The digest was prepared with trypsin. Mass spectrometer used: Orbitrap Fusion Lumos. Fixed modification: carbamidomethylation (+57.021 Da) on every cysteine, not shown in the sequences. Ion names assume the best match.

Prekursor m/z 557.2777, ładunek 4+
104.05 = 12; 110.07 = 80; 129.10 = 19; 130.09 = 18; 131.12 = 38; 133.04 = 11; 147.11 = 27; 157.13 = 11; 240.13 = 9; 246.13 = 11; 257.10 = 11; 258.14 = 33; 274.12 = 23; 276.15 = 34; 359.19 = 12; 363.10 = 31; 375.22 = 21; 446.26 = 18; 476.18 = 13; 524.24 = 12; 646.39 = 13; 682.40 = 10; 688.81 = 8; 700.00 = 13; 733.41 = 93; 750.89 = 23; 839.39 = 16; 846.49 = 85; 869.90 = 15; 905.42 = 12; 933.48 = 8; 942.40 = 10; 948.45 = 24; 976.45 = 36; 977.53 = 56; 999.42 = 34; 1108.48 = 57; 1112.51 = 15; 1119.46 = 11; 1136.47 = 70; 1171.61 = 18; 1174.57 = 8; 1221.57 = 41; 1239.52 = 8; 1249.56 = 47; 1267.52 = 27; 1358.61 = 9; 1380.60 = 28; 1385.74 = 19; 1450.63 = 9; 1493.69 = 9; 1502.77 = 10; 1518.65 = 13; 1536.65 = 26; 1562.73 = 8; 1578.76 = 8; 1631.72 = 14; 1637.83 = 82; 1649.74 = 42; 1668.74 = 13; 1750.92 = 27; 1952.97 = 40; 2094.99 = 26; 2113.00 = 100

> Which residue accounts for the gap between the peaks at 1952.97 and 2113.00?
The residue matching the gap of 160.03 is cysteine (C) with carbamidomethylation, residue mass 160.03.

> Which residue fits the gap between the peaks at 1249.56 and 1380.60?
A residue mass of 131.04, that of methionine (M), matches the observed gap of 131.04.

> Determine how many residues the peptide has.
Peptide length = 20 residues.

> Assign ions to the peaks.
* 104.05 = immonium M
* 110.07 = immonium H
* 129.10 = y1-18
* 130.09 = y1-17
* 133.04 = immonium C(cam)
* 147.11 = y1
* 246.13 = a2
* 258.14 = y2-18
* 274.12 = b2
* 276.15 = y2
* 359.19 = int SSLA
* 363.10 = int CSD
* 375.22 = y3
* 446.26 = y4
* 476.18 = b4
* 646.39 = y6
* 733.41 = y7
* 750.89 = y14^2
* 846.49 = y8
* 933.48 = y17^2
* 942.40 = b8
* 977.53 = y9
* 1112.51 = b10
* 1171.61 = y11
* 1221.57 = a11
* 1249.56 = b11
* 1380.60 = b12
* 1385.74 = y13
* 1493.69 = b13
* 1637.83 = y15
* 1649.74 = b15-18
* 1750.92 = y16
* 1952.97 = y18
* 2094.99 = y19-18
* 2113.00 = y19

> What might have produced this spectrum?
LCSDIHDTLGHMLSSLAVEK - 99%

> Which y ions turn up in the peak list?
y1, y2, y3, y4, y6, y7, y8, y9, y11, y13, y14, y15, y16, y17, y18 and y19.

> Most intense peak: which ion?
The ion y19 gives the peak at m/z 2113.00; it corresponds to the last 19 residues (CSDIHDTLGHMLSSLAVEK), charge 1+.

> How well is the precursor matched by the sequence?
Theoretical m/z 557.2778; mass error -0.2 ppm.